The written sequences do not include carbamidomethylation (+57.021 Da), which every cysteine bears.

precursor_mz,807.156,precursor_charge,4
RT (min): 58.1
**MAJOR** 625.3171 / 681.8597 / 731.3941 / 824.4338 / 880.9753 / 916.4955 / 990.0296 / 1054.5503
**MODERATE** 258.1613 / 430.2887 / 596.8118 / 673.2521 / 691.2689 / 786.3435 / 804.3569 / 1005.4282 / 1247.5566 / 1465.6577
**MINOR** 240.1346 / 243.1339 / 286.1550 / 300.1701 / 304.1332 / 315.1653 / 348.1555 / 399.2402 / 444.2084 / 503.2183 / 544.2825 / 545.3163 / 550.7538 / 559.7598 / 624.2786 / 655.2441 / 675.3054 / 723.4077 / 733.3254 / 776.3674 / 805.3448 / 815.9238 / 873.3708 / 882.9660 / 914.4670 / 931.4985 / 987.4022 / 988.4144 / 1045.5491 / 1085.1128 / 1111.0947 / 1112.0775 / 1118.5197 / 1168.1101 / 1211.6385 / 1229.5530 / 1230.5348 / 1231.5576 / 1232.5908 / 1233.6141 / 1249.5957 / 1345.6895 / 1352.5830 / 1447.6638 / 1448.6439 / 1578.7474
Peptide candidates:
- EKCDSAISNLEFAIWVLGNFGTVEDVRR: 99%
Modified residues: only the fixed ones | Matched intensity: 92% | Bonds covered: 16 of 27 | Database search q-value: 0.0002 | Neutral mass: 3224.595 Da
Explained peaks: 240.13 is b2-H2O; 243.13 is int(LE); 258.16 is int(WV-CO); 286.16 is int(WV); 300.17 is int(IW); 315.17 is int(ISN); 348.16 is int(EFA); 399.24 is int(IWV); 430.29 is y3; 444.21 is int(SNLE); 503.22 is b9^2; 545.32 is y4; 550.75 is b10-H2O^2; 559.76 is b10^2; 596.81 is y10^2; 624.28 is b11^2; 625.32 is y11^2; 681.86 is y12^2; 691.27 is b6; 731.39 is y13^2; 786.34 is b7-H2O; 804.36 is b7; 815.92 is y14-NH3^2; 824.43 is y14^2; 873.37 is b8-H2O; 880.98 is y15^2; 914.47 is y8-NH3; 916.50 is y16^2; 931.50 is y8; 988.41 is b9-NH3; 990.03 is y17^2; 1005.43 is b9; 1045.55 is y18-H2O^2; 1054.55 is y18^2; 1111.09 is y19^2; 1118.52 is b10; 1168.11 is y20^2; 1211.64 is y21^2; 1229.55 is b11-H2O; 1230.53 is b11-NH3; 1232.59 is y11-NH3; 1247.56 is b11; 1345.69 is y12-NH3; 1447.66 is b13-H2O; 1448.64 is b13-NH3; 1465.66 is b13; 1578.75 is b14

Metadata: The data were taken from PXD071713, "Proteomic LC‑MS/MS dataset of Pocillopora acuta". The sample comes from Pocillopora acuta. Conditions of this sample: material: whole larvae (pool of 10); time: stage 4 settler. Proteolytic enzyme: trypsin. For these measurements the instrument was Q Exactive HF and fragmentation was done by HCD.